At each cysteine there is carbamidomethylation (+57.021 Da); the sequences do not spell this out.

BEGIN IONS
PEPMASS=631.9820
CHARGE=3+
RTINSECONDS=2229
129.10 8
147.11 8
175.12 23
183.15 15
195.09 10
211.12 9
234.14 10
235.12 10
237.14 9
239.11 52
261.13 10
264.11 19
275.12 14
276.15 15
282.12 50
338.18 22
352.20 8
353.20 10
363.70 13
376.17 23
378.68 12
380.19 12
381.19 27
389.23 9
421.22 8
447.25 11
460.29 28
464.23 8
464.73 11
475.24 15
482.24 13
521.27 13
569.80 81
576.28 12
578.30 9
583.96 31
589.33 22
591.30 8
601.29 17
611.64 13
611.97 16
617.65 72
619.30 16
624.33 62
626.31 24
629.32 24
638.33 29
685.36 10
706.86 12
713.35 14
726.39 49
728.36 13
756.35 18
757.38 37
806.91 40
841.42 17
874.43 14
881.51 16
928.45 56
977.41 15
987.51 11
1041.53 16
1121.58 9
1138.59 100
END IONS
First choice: [Carbamyl]-THVTHHPLSDHEATLR (50%) or [Carbamyl]-THVTHHPISDHEATLR (50%)
I/L variants: identical fragment masses.
Observed mass: 1892.924 Da
Peak assignments (best match):
mz,ion
175.12,y1
211.12,internal TH-CO
235.12,internal HP
237.14,internal HV
239.11,internal TH
264.11,b2-H2O
275.12,internal HH
282.12,b2
338.18,internal HVT
353.20,a3
363.70,y6++
376.17,internal THH
378.68,b6++
381.19,b3
421.22,y7++
460.29,y4
464.23,b4-H2O
464.73,y8++
475.24,internal HVTH
482.24,b4
521.27,y9++
569.80,y10++
583.96,y15+++
589.33,y5
591.30,a5
601.29,b5-H2O
619.30,b5
626.31,p-NH3+++
629.32,y11-H2O++
638.33,y11++
706.86,y12++
726.39,y6
728.36,a6
756.35,b6
757.38,y13++
806.91,y14++
841.42,y7
928.45,y8
1041.53,y9
1138.59,y10

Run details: Species of origin: Homo sapiens. Experimental condition: run type: fraction series; strain: HEK293; material: cells; dose: 250 µg peptide; fraction: 05. The protease used was trypsin. MS/MS fragmentation: HCD.